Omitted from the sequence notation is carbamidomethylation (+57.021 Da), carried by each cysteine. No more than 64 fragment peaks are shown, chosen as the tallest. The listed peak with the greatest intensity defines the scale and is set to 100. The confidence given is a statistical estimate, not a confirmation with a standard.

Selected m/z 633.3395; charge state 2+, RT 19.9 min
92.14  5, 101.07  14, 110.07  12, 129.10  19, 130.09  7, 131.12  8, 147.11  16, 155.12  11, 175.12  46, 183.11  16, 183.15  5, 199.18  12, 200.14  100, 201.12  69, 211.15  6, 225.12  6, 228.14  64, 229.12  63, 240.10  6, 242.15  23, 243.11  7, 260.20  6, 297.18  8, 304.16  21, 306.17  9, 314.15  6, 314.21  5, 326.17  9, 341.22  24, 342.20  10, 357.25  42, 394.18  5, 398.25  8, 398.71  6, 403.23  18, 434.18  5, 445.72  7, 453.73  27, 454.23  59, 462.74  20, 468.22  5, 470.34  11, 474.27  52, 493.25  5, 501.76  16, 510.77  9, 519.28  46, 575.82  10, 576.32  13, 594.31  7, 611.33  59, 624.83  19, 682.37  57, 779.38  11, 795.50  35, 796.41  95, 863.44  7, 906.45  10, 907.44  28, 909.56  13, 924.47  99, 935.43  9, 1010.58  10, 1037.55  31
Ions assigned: 101.07 [Imm-Q], 110.07 [Imm-H], 175.12 [y1], 201.12 [a2], 229.12 [b2], 242.15 [int(IQ)], 243.11 [int(QN)], 304.16 [y2], 306.17 [y5(2+)], 314.15 [int(QNA)], 314.21 [a3], 342.20 [b3], 394.18 [int(NAHA)], 398.71 [y7(2+)], 403.23 [y3], 453.73 [y8-H2O(2+)], 454.23 [y8-NH3(2+)], 462.74 [y8(2+)], 474.27 [y4], 510.77 [y9-NH3(2+)], 519.28 [y9(2+)], 575.82 [y10(2+)], 576.32 [y10(2+) 13C], 611.33 [y5], 624.83 [prec-NH3(2+)], 682.37 [y6], 779.38 [y7-NH3], 796.41 [y7], 863.44 [b8], 906.45 [y8-H2O], 907.44 [y8-NH3], 924.47 [y8], 1037.55 [y9]
First choice: N[Deamidated]LIQNAHAVER
How sure: high
PTMs: deamidation on N1
Calculated mass: 1264.6524 Da
Bond coverage: 10 of 10
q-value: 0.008
Protein match: Nucleoprotein (NP, A0A6G9JWQ2)
Stretches of unproven order: none

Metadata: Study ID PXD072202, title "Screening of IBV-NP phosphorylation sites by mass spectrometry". The study's record names Influenza B virus and Influenza B virus (B/Yamanashi/61/2008). Sample conditions: strain: B/Yamanashi/61/2008; extract: in-gel tryptic digest. The peptides result from digestion with trypsin. Tandem mass spectra were obtained on Q Exactive.